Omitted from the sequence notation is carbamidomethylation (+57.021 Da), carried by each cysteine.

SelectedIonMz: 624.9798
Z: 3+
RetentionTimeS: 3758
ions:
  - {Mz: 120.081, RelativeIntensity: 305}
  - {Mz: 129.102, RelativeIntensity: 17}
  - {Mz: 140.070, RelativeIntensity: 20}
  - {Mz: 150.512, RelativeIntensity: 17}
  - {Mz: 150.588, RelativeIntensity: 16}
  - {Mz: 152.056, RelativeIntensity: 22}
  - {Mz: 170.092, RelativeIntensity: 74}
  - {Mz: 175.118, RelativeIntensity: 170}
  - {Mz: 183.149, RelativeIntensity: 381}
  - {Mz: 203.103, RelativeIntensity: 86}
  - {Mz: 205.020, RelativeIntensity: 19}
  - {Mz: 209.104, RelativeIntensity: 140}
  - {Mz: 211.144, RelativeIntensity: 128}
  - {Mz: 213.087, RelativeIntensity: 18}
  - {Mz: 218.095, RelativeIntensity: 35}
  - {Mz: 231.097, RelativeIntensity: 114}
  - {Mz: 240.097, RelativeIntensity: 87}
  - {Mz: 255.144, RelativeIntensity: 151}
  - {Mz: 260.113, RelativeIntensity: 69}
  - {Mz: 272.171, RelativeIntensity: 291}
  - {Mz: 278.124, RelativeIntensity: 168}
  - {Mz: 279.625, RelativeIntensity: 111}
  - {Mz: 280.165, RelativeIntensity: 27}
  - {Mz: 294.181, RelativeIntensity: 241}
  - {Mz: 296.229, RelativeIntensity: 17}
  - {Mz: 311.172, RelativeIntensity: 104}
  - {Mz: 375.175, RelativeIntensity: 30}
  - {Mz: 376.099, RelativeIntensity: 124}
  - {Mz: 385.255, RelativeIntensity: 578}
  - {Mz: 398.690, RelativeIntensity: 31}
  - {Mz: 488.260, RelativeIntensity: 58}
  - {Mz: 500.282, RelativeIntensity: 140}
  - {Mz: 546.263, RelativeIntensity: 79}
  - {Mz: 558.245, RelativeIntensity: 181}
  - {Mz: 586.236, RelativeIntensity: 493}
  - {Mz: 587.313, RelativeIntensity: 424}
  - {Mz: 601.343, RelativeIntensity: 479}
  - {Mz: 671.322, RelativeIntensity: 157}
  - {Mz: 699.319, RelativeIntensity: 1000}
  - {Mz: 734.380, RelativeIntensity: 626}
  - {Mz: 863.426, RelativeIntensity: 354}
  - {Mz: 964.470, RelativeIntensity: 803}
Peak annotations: y1 at 175.118; y2 at 272.171; y3 at 385.255; y4 at 500.282; y5 at 587.313; y6 at 734.380; y7 at 863.426; y8 at 964.470; b2 at 209.104; b3 at 376.099; b5 at 586.236; b6 at 699.319; b7^2+ at 398.690; y2-NH3 at 255.144; b3-H3PO4 at 278.124; b4-H3PO4 at 375.175; b5-H3PO4 at 488.260; b6-H3PO4 at 601.343; a5 at 558.245; a6 at 671.322; int PI-CO at 183.149; int TE-CO at 203.103; int PI at 211.144; int TE-H2O at 213.087; int TE at 231.097; Imm-F at 120.081
Sequences that fit:
* HAS[Phospho]PILPITEFSDIPR: almost certain
Modified residues: phosphorylation on S3
Monoisotopic mass: 1871.9183 Da
Precursor mass error: -0.4 ppm
Explained intensity: 89%
Bonds covered: 13 of 15

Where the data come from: The biological source of the sample is Homo sapiens. Sample conditions: material: cancer cell line. Cleavage enzyme: trypsin. The mass spectrometer used for acquisition was Q Exactive Plus.